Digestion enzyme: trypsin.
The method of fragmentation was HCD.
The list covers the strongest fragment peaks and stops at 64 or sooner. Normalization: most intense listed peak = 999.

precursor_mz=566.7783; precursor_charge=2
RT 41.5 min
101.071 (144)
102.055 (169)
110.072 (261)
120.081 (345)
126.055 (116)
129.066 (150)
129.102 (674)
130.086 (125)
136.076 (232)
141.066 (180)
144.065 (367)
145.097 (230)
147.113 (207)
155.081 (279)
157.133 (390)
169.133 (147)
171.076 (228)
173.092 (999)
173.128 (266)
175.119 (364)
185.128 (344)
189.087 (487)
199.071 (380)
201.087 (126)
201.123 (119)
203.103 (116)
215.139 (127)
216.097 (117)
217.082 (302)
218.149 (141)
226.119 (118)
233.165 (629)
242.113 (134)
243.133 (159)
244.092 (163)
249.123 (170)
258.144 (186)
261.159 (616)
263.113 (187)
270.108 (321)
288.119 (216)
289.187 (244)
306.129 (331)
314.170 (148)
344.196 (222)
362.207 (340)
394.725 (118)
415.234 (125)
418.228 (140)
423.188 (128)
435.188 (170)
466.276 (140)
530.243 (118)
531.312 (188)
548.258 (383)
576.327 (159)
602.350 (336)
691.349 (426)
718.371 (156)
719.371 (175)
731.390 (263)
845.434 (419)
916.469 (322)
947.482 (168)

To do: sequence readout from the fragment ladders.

Precursor (2+) at m/z 566.7783: neutral mass 1131.542 Da.

y series, read from the C-terminus, beginning at water plus a proton (19.018):
y1 147.113: +128.095 = K
y2 218.149: +71.036 = A
y3 289.187: +71.038 = A
y4 418.228: +129.041 = E
y5 531.312: +113.084 = L/I
y6 602.350: +71.038 = A
y7 731.390: +129.040 = E
y8 845.434: +114.044 = N
y9 916.469: +71.035 = A
Last y ion to whole peptide (MH+): 216.08 = possibly D + T, or E + S (order not shown)

Here is the b series, read from the N-terminus and starting from a proton (1.007):
b2 217.082: +216.075 = possibly D + T, or E + S (order not shown)
b3 288.119: +71.037 = A

Combined: [216.075]ANEALEAAK. These steps give only the mass of each gap. I and L are not distinguished.

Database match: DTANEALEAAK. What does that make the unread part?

216.075 = DT (calculated 216.075)
Total: 1131.541 Da calculated, 1131.542 Da from the precursor.

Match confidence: 99%
Fragment assignments: 147.113: y(1)+, 218.149: y(2)+, 289.187: y(3)+, 418.228: y(4)+, 531.312: y(5)+, 602.350: y(6)+, 731.390: y(7)+, 845.434: y(8)+, 916.469: y(9)+, 217.082: b(2)+, 288.119: b(3)+, 129.102: y(1)-H2O+, 130.086: y(1)-NH3+, 201.123: y(2)-NH3+, 199.071: b(2)-H2O+, 270.108: b(3)-H2O+, 189.087: a(2)+, 314.170: int. EAL, 102.055: immonium E